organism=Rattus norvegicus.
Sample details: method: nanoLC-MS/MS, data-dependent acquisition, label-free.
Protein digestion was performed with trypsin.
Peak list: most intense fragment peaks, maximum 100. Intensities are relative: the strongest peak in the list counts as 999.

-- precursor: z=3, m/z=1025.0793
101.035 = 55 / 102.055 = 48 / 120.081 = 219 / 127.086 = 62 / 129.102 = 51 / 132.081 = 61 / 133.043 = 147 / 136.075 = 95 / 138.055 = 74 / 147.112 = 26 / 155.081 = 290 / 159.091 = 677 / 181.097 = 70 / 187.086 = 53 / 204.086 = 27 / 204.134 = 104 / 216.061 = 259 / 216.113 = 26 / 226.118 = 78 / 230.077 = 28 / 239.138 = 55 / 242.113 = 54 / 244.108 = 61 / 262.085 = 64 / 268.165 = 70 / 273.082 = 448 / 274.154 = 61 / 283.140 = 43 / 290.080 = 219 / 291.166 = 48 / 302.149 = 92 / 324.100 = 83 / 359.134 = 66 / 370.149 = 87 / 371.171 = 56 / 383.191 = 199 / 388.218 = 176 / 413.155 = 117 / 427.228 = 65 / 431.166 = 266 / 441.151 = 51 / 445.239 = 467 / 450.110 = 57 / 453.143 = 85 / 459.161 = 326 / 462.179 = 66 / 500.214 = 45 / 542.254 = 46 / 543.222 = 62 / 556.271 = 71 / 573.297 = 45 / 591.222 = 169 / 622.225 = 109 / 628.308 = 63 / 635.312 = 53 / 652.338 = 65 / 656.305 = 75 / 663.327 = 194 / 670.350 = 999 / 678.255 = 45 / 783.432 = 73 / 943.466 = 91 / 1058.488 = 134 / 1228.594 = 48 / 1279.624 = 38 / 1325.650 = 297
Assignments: b1 101.035, imm(E) 102.055, imm(F) 120.081, internal-PG-CO 127.086, y1-H2O 129.102, imm(C(cam)) 133.043, imm(Y) 136.075, y1 147.112, internal-PG 155.081, imm(W) 159.091, y2 204.134, b2 216.061, internal-GW-CO 216.113, internal-PQ 226.118, internal-SPG 242.113, internal-GW 244.108, internal-C(+57.02)E-CO 262.085, internal-PGL 268.165, b3 273.082, internal-PQG 283.140, internal-C(+57.02)E 290.080, y3 291.166, internal-PGF 302.149, internal-YC(+57.02) 324.100, internal-DGW 359.134, internal-C(+57.02)LP 371.171, internal-PGLD 383.191, y4 388.218, y5-H2O 427.228, a4 431.166, b4-H2O 441.151, y5 445.239, internal-C(+57.02)EC(+57.02) 450.110, internal-YC(+57.02)E 453.143, b4 459.161, internal-PGFC(+57.02) 462.179, internal-PGLDC(+57.02) 543.222, y6-NH3 556.271, y6 573.297, internal-PGFC(+57.02)E 591.222, b5 622.225, y7-H2O 652.338, internal-PGLDC(+57.02)L 656.305, y13++ 663.327, y7 670.350, y8 783.432, y9 943.466, y10 1058.488, y12 1228.594, y13 1325.650
Shortlist:
- (+43.01)-GDGWYC(+57.02)EC(+57.02)SPGFC(+57.02)EPGLDC(+57.02)LPQGPSGK (90%)
PTMs: carbamylation on the N-terminus, carbamidomethylation on C6, carbamidomethylation on C8, carbamidomethylation on C13 and carbamidomethylation on C19 | Elemental formula: C129H185N35O45S4 | Calculated monoisotopic mass: 3072.2147 Da | Precursor mass error: +0.5 ppm | Bond coverage: 17 of 26 | Protein's organism: Rattus norvegicus | Residues the ladder does not order: C6-E14, G16-L17